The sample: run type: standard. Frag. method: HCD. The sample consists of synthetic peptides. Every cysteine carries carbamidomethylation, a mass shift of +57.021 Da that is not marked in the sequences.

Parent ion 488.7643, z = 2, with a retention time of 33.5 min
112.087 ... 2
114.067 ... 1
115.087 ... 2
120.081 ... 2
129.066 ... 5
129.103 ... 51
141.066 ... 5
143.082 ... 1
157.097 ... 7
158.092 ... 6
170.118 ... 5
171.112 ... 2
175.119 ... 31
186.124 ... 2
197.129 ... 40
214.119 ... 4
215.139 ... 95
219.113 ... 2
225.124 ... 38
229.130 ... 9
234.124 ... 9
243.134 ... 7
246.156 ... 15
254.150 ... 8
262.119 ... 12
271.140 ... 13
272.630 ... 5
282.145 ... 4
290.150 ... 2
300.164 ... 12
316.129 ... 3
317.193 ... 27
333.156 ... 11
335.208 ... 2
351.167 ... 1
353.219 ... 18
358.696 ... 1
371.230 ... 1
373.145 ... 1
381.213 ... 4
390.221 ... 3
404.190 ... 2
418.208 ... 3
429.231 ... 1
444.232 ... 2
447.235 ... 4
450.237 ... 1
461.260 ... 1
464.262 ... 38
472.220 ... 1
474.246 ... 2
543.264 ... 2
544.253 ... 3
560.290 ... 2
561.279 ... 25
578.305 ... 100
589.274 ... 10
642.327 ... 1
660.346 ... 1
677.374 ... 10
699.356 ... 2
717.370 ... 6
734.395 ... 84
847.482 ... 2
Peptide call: ELGVNFAAR (confident)
Molecular formula: C43H69N13O13 | Calculated monoisotopic mass: 975.5138 Da | Precursor mass error: +0.3 ppm | Intensity explained: 83% | Bonds covered: 8 of 8 | Order not shown by the fragments: none
Explained peaks: y5 at 578.31; a2 at 215.14; y7 at 734.40; int GV-28 at 129.10; y4 at 464.26; b2-18 at 225.12; y1 at 175.12; y3 at 317.19; y5-17 at 561.28; y2 at 246.16; int GVN at 271.14; int NF at 262.12; y3-17 at 300.16; int NFA at 333.16; y6 at 677.37; y2-17 at 229.13; int NF-28 at 234.12; b2 at 243.13; int GV at 157.10; y7-17 at 717.37; y1-17 at 158.09; y4-17 at 447.24; b3-18 at 282.15; b4-18 at 381.21; int VN at 214.12; int GVNF at 418.21; int FA at 219.11; immonium F at 120.08; y8 at 847.48; immonium R-17 at 112.09; int AA-28 at 115.09; int FAA at 290.15; int VN-28 at 186.12; int LG at 171.11; b6-18 at 642.33; int AA at 143.08